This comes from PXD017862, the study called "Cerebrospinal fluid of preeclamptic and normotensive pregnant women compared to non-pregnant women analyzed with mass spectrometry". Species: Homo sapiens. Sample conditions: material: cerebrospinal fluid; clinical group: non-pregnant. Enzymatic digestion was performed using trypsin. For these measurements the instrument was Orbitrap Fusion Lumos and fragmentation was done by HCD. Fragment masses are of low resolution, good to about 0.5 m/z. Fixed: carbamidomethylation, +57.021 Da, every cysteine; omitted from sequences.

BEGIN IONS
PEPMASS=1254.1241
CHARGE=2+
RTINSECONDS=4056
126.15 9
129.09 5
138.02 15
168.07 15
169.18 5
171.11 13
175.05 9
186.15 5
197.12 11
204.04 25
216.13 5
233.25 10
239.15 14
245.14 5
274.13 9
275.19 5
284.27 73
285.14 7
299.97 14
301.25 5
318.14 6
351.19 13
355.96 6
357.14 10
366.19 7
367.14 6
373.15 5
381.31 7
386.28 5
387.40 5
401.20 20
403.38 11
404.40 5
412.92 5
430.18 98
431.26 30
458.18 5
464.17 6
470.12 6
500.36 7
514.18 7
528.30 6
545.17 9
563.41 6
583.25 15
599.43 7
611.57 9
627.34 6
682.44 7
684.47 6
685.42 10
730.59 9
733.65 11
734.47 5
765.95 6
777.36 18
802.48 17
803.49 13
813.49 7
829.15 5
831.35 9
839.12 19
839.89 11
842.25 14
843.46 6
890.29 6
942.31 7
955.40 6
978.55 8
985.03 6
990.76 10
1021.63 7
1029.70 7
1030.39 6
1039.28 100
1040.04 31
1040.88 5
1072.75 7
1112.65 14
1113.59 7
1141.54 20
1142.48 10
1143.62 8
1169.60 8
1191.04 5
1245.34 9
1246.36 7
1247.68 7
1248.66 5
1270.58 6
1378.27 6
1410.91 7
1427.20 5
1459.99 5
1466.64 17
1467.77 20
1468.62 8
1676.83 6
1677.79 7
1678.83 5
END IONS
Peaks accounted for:
ion	m/z
y1	175.05
y2-NH3	245.14
y4	430.18
y4 13C	431.26
y5-NH3	528.30
y5	545.17
y6	682.44
y12^2	685.42
b6	730.59
b7-H2O	813.49
b7	831.35
y15^2	839.12
y7	842.25
y8	955.40
b18^2	1039.28
y10	1141.54
y10 13C	1142.48
parent-H2O^2	1245.34
y11	1270.58
y13	1466.64
y13 13C	1467.77
y15	1676.83
y15 13C	1677.79
Assignment: LLFPVCTPLPVEGELCHDPASR (99%)
PTMs: only the fixed ones
Calculated mass: 2506.2349 Da
Explained intensity: 37%
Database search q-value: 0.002
Order not fixed by the main ion series: L1-C6, P8-L9, G13-E14, P19-S21